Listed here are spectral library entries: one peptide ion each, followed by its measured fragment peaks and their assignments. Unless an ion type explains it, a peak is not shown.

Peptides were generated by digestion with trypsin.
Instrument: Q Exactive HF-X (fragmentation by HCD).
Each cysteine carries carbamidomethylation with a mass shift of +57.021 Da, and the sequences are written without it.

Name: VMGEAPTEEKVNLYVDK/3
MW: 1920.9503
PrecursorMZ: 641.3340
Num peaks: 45
102.057 3 E immonium
104.055 11 M immonium
129.104 13 y_1-18
130.088 5 y_1-17
136.077 15 Y immonium
147.115 15 y_1
159.079 5 internal GE-28
171.115 3 internal PT-28
187.074 18 internal GE
189.072 5 internal MG
199.110 4 internal PT
200.142 2 internal NL-28
201.090 3 internal EA
203.124 100 a_2
228.138 2 internal NL
231.120 23 b_2
235.147 9 internal YV-28
244.133 3 y_2-18
249.163 3 internal LY-28
258.113 11 internal GEA
262.144 26 y_2
263.143 6 internal YV
277.159 2 internal LY
318.116 9 internal MGE
328.153 3 internal PTE
361.212 13 y_3
457.202 3 internal PTEE
524.280 9 y_4
618.842 2 y_10^2
637.366 3 y_5
669.358 4 y_11^2
708.882 5 y_12-18^2
717.887 64 y_12^2
744.404 3 y_13-18^2
751.409 8 y_6
753.406 35 y_13^2
837.434 4 y_15-18^2
846.439 65 y_15^2
850.479 7 y_7
911.960 20 y_16^2
978.576 6 y_8
1107.622 6 y_9
1236.665 3 y_10
1337.719 5 y_11
1434.763 11 y_12
Conf.: secure

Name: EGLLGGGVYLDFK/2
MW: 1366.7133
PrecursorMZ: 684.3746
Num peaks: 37
120.082 13 F immonium
129.104 7 y_1-18
130.088 4 y_1-17
136.077 6 Y immonium
143.119 3 internal GL-28
147.115 11 y_1
159.078 2 a_2
169.063 10 b_2-18
171.115 7 internal GL
187.074 56 b_2
199.183 9 internal LL-28
214.120 3 internal GGV
227.179 4 internal LL
228.137 4 internal LGG
271.143 6 internal GGGV
272.164 12 a_3
276.174 2 y_2-18
282.149 12 b_3-18
284.201 3 internal GLL
294.185 26 y_2
300.159 61 b_3
377.186 2 internal GGVY
385.252 5 a_4
392.188 8 y_3-17
395.233 5 b_4-18
409.213 20 y_3
413.245 2 b_4
509.279 2 b_6-18
522.299 16 y_4
534.799 2 y_10^2
566.300 4 b_7-18
665.367 2 b_8-18
841.455 8 y_7
898.476 26 y_8
937.487 2 y_9-18
955.500 100 y_9
1068.584 31 y_10
Conf.: secure

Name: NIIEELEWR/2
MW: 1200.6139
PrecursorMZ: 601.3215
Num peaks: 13
175.121 11 y_1
200.142 100 a_2
228.137 38 b_2
341.223 8 b_3
361.203 15 y_2
372.180 3 internal IEE
490.244 5 y_3
585.325 3 y_4-18
603.332 10 y_4
732.376 15 y_5
843.413 3 y_6-18
861.420 32 y_6
974.506 57 y_7
Conf.: secure